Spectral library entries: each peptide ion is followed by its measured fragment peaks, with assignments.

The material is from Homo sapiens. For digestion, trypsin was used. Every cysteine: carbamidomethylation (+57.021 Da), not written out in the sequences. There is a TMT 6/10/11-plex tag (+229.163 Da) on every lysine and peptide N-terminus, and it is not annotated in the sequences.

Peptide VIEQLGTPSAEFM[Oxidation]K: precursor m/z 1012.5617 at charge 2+
1630.787 <135>
1261.699 <103> (y10-CH4SO)
1148.613 <131> (y9-CH4SO)
990.541 <310> (y7-CH4SO)
970.587 <145> (b7)
941.727 <99>
870.585 <100>
869.530 <157> (b6)
812.503 <153> (b5)
753.591 <83>
699.424 <320> (b4)
684.247 <93>
571.365 <338> (b3)
553.293 <88>
543.363 <127> (a3)
506.421 <93>
459.312 <104> (y2-CH4SO)
442.321 <157> (b2)
376.279 <118> (y1)
329.238 <465> (b1)
309.602 <79>
301.244 <176> (a1)
230.169 <999> (intact tag)
151.777 <73>
125.413 <72>
118.177 <76>
Probability: 0.99

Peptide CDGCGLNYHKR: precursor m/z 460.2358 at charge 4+
1116.649 <450> (y7)
959.524 <146>
958.534 <48>
946.543 <309> (y5)
831.490 <45>
788.430 <37>
779.299 <234> (b5)
761.472 <565>
761.305 <75> (b5-H2O)
747.473 <41>
744.454 <86>
722.284 <83> (b4)
694.281 <157> (a4)
690.436 <234>
652.415 <98> (y3-NH3)
638.842 <48> (y8++)
631.268 <39>
630.337 <35> (y8-NH3++)
613.266 <72>
579.277 <270>
576.392 <173>
562.343 <111>
562.252 <549> (b3)
561.265 <265>
557.285 <36>
550.321 <75> (y7-NH3++)
544.333 <110>
534.253 <37> (a3)
530.322 <36> (y6++)
516.337 <41>
515.354 <108> (y2-NH3)
505.228 <886> (b2)
504.223 <34>
489.363 <129>
487.220 <92> (b2-H2O)
472.343 <43>
465.259 <43> (y5-NH3++)
451.790 <101>
433.243 <41>
431.246 <175>
414.222 <123>
390.200 <506> (b1)
376.277 <280>
368.213 <99>
362.207 <122> (a1)
344.213 <174>
335.223 <81> (y3++)
316.219 <45>
307.135 <79>
299.192 <98>
250.120 <87>
230.170 <999> (intact tag)
188.160 <37>
184.611 <50>
176.160 <82>
175.119 <287> (y1)
173.150 <45>
172.072 <39>
171.113 <36> (GL internal)
143.118 <225> (GL-CO internal)
136.076 <132> (imm Y)
133.043 <404> (imm C(cam))
116.017 <454>
110.071 <243> (imm H)
Probability: 0.99

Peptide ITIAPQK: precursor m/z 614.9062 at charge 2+
826.337 <78>
811.034 <66>
730.397 <63>
672.424 <80> (y4)
630.809 <68>
628.423 <107> (b4)
601.389 <559> (y3)
586.410 <135>
557.384 <72> (b3)
473.331 <66>
444.300 <86> (b2)
376.275 <238> (y1)
374.404 <70>
343.254 <115> (b1)
339.442 <63>
331.350 <66>
315.261 <82> (a1)
295.205 <63>
248.181 <301>
230.170 <999> (intact tag)
198.401 <58>
169.870 <72>
141.948 <64>
114.353 <56>
112.087 <134>
110.072 <315>
Probability: 0.95

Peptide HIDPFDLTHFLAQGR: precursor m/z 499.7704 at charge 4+
929.485 <65> (y8)
691.384 <178> (y6)
595.341 <284> (b3)
544.320 <284> (y5)
480.313 <116> (b2)
431.236 <212> (y4)
367.230 <646> (b1)
360.155 <71> (DPF internal)
343.256 <70>
339.234 <108> (a1)
321.149 <54>
285.139 <67>
239.885 <61>
230.170 <474> (intact tag)
225.129 <58>
217.133 <93>
177.115 <50>
175.119 <80> (y1)
144.619 <60>
120.081 <494> (imm F)
110.072 <999> (imm H)
100.698 <50>
Probability: 0.99